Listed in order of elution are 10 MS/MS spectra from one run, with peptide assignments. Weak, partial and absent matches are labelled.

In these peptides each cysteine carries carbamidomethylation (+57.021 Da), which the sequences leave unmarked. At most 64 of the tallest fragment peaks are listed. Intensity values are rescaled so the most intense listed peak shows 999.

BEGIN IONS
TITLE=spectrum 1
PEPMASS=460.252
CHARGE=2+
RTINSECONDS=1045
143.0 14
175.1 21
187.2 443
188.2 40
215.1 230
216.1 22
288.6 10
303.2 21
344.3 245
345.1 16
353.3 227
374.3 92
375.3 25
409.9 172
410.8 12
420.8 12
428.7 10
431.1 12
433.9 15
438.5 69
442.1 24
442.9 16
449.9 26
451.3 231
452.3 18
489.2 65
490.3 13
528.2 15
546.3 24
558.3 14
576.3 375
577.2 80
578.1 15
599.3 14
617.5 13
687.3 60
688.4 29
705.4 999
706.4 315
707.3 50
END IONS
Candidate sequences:
  TLESDAKR	very strong, 99%
Residues the ladder does not order: none
Fragment ions: 705.4: y6, 187.2: a2, 576.3: y5, 706.4: y6 isotope, 344.3: b3, 451.3: parent-H2O++, 215.1: b2, 353.3: y6++, 409.9: y7++, 374.3: y3, 577.2: y5 isotope, 489.2: y4, 687.3: y6-H2O, 375.3: y3 isotope, 546.3: b5, 303.2: y2, 175.1: y1, 490.3: y4 isotope

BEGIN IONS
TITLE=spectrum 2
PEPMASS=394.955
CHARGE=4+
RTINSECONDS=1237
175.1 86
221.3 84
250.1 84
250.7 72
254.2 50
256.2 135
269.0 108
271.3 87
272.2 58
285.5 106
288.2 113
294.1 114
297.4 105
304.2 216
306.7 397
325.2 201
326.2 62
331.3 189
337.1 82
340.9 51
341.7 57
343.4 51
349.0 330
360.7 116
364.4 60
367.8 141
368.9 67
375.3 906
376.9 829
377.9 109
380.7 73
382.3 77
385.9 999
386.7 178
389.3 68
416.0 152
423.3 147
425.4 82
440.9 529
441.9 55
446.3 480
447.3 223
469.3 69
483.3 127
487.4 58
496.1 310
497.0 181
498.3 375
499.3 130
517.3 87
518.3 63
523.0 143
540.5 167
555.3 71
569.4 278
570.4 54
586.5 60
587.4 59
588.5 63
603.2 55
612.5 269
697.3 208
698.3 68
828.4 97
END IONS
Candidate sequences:
  VRLEAQMHGGGHER	very strong, 99%
Residues the ladder does not order: V1-R2, L3-A5
Fragment ions: 375.3: y7++, 440.9: y8++, 306.7: y6++, 498.3: y4 or b4, 569.4: b5, 304.2: y2, 697.3: b6, 540.5: y10++ or b10++, 256.2: b2, 483.3: b8++, 360.7: y10+++ or b10+++, 828.4: b7, 175.1: y1, 221.3: y3++, 337.1: y9+++, 555.3: y5, 698.3: b6 isotope, 570.4: b5 isotope

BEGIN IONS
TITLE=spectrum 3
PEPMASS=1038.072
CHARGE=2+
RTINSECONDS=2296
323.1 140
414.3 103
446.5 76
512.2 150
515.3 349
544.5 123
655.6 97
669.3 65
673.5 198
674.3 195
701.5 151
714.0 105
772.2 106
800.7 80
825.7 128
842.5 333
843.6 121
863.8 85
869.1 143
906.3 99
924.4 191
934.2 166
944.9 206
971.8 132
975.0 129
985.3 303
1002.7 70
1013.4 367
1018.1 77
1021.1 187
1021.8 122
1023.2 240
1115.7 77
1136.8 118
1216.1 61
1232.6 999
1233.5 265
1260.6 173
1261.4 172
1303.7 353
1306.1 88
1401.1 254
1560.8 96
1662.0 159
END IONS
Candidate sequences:
  GVMKVSAVAPEHQVVEAPAR	strong, 90%
Residues the ladder does not order: G1-V5, S6-A7, P10-E16, A17-R20
Fragment ions: 1232.6: y11, 1303.7: y12, 515.3: b5, 1233.5: y11 isotope, 673.5: b7, 1662.0: b16, 772.2: b8, 414.3: y4, 1560.8: y15

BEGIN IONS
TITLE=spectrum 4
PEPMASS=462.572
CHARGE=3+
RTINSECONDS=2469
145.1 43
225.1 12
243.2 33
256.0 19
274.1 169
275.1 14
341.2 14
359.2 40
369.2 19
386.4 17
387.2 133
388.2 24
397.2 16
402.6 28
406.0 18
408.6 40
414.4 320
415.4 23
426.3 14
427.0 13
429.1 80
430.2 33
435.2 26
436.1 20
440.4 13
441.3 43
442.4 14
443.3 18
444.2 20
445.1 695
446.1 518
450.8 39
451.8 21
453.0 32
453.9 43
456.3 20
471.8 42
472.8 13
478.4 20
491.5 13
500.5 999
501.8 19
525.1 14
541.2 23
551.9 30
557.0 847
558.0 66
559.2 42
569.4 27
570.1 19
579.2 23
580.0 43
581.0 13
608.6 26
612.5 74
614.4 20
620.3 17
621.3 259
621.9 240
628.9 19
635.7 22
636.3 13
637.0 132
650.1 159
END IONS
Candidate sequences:
  SGELGDGRYYLR	very strong, 99%
Residues the ladder does not order: G7-R8, Y9-R12
Fragment ions: 500.5: y8++, 557.0: y9++, 414.4: y6++, 621.3: y10++, 274.1: b3, 650.1: y11++, 387.2: b4, 145.1: b2, 471.8: y7++, 388.2: b4 isotope, 444.2: b5, 614.4: y4

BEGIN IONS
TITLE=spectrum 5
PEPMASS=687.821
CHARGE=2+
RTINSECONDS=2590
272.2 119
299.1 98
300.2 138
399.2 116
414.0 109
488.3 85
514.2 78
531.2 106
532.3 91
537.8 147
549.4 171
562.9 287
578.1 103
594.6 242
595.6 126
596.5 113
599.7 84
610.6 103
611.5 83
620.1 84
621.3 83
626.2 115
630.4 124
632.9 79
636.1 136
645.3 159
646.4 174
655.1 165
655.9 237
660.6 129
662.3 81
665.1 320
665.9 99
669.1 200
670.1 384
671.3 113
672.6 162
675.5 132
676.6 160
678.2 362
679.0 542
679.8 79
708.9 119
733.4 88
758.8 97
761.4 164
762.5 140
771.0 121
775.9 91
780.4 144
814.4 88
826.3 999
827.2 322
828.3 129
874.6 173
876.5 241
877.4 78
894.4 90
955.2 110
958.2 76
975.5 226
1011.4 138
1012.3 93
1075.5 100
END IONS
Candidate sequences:
  YSLGQPM(ox)M(ox)YPR	strong, 95%
Residues the ladder does not order: Y1-S2, G4-Q5, M7-Y9, P10-R11
Fragment ions: 826.3: y6, 679.0: parent-H2O++, 827.2: y6 isotope, 562.9: y9++, 646.4: b6, 549.4: b5, 1011.4: y8, 272.2: y2, 531.2: b5-H2O, 1012.3: y8 isotope

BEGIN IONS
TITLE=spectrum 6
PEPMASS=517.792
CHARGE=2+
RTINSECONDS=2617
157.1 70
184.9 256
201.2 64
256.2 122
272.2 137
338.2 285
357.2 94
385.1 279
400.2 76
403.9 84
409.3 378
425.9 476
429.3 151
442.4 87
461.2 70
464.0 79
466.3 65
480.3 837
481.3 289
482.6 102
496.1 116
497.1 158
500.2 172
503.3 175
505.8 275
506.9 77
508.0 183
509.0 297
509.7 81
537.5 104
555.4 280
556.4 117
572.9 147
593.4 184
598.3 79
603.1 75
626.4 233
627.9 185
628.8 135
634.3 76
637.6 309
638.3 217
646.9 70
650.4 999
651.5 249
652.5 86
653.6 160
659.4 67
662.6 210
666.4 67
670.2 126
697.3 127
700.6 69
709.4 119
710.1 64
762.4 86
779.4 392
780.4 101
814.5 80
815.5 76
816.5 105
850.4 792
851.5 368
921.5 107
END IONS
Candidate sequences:
  LAAEGLAAYR	very strong, 99%
Residues the ladder does not order: Y9-R10
Fragment ions: 650.4: y6, 480.3: y4, 850.4: y8, 425.9: y8++, 779.4: y7, 409.3: y3, 851.5: y8 isotope, 509.0: parent-H2O++, 481.3: y4 isotope, 338.2: y2, 555.4: b6, 385.1: b4, 651.5: y6 isotope, 626.4: b7, 593.4: y5, 697.3: b8, 256.2: b3, 556.4: b6 isotope, 921.5: y9, 780.4: y7 isotope, 357.2: a4, 442.4: b5, 762.4: y7-NH3, 598.3: a7, 461.2: y9++

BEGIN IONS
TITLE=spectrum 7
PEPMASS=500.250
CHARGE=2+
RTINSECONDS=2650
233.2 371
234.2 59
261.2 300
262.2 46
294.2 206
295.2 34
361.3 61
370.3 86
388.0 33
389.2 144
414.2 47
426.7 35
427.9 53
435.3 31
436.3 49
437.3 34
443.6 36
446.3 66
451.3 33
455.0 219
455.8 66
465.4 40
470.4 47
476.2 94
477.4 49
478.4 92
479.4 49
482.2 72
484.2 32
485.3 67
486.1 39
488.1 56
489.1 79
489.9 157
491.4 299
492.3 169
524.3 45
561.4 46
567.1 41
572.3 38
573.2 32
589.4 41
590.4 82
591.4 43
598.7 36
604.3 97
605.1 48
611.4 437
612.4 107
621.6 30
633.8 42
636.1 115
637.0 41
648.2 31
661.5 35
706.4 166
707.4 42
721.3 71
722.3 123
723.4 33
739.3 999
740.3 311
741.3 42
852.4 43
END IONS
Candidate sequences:
  FLQSDDFK	very strong, 99%
Residues the ladder does not order: F7-K8
Fragment ions: 739.3: y6, 611.4: y5, 233.2: a2, 740.3: y6 isotope, 261.2: b2, 491.4: parent-H2O++, 294.2: y2, 706.4: b6, 389.2: b3, 722.3: y6-NH3, 612.4: y5 isotope, 476.2: b4, 370.3: y6++, 721.3: y6-H2O, 524.3: y4, 852.4: y7, 707.4: b6 isotope, 723.4: y6-NH3 isotope

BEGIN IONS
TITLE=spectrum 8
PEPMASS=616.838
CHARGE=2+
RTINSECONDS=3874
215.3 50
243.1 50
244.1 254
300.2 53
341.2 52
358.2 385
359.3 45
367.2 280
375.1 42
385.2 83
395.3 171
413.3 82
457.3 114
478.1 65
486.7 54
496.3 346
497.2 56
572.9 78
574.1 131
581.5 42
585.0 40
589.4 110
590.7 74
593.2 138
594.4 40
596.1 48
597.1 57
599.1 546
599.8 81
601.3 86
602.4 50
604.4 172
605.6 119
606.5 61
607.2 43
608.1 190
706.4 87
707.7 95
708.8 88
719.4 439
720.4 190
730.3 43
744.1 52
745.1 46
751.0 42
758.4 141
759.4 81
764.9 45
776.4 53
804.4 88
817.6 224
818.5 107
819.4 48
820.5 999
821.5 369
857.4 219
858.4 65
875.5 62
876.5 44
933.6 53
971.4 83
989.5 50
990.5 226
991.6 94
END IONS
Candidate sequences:
  ELGITDFVNPK	weak, 50%
  ELGLTDFVNPK	weak, 50%
Fragment ions for the first candidate: 820.5: y7, 719.4: y6, 358.2: y3, 821.5: y7 isotope, 244.1: y2, 990.5: y9, 857.4: b8-H2O, 608.1: parent-H2O++, 720.4: y6 isotope, 604.4: y5, 395.3: b4-H2O, 758.4: b7-H2O, 457.3: y4, 991.6: y9 isotope, 385.2: a4, 971.4: b9-H2O, 413.3: b4, 759.4: b7-H2O isotope, 858.4: b8-H2O isotope, 875.5: b8, 300.2: b3, 933.6: y8, 776.4: b7, 341.2: y3-NH3, 215.3: a2, 989.5: b9, 243.1: b2, 359.3: y3 isotope, 876.5: b8 isotope

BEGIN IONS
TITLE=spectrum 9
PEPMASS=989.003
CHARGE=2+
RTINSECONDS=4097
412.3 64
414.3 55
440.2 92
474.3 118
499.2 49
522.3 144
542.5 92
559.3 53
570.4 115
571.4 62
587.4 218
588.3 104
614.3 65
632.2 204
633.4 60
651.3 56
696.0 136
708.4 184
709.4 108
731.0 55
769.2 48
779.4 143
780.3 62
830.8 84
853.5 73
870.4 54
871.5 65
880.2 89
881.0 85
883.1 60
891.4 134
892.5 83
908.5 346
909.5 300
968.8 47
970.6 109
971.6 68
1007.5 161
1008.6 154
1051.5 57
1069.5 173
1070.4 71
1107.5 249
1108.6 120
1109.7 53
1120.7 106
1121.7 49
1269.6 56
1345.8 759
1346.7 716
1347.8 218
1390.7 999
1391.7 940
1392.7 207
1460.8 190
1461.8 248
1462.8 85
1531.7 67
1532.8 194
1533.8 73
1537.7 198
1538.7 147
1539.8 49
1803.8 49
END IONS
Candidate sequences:
  MSVGAADPQLVEAGEALYR	very strong, 99%
Residues the ladder does not order: M1-S2, G4-A5, P8-Q9, A16-R19
Fragment ions: 1345.8: y12, 1346.7: y12 isotope, 908.5: y8, 632.2: b7, 1460.8: y13, 708.4: y6, 1069.5: b11, 1007.5: y9, 522.3: y4, 779.4: y7, 891.4: y8-NH3, 970.6: b10, 709.4: y6 isotope, 1120.7: y10, 880.2: y17++, 830.8: y16++, 892.5: y8-NH3 isotope, 1070.4: b11 isotope, 971.6: b10 isotope, 1531.7: y14, 614.3: b7-H2O, 780.3: y7 isotope, 1051.5: b11-H2O, 651.3: y5, 1269.6: b13, 731.0: y13++, 499.2: b6-H2O, 1121.7: y10 isotope

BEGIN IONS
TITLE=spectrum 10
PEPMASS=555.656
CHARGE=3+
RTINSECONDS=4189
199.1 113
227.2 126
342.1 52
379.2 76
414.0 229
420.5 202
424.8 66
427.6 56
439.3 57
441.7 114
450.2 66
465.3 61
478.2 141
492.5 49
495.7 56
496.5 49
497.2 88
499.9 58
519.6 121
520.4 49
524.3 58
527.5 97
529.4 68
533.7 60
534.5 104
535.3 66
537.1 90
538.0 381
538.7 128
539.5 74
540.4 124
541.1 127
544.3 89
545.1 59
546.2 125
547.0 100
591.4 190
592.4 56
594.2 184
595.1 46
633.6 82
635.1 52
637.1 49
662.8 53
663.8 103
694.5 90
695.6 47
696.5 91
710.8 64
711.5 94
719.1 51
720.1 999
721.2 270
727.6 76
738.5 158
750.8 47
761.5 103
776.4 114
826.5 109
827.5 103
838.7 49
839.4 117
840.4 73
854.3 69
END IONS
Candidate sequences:
  LIDGKEAVTFLVTMK	very strong, 99%
Residues the ladder does not order: D3-K5, E6-A7, M14-K15
Fragment ions: 720.1: y13++, 538.0: b10++, 414.0: b8++, 420.5: y7++, 591.4: y5, 594.2: b11++, 738.5: y6, 478.2: y4, 227.2: b2, 839.4: y7, 776.4: y14++, 826.5: b8, 527.5: b5, 694.5: b13++, 379.2: y3, 727.6: b7, 840.4: y7 isotope, 592.4: y5 isotope

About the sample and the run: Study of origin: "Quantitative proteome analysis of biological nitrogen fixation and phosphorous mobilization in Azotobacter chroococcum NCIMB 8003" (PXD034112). The sample: organism: Azotobacter chroococcum; strain: NCIMB 8003; material: cells. Digest: trypsin. The peptide ions were fragmented by CID; the mass spectrometer was Orbitrap Fusion. Low-resolution MS/MS; allow 0.5 m/z on fragment masses.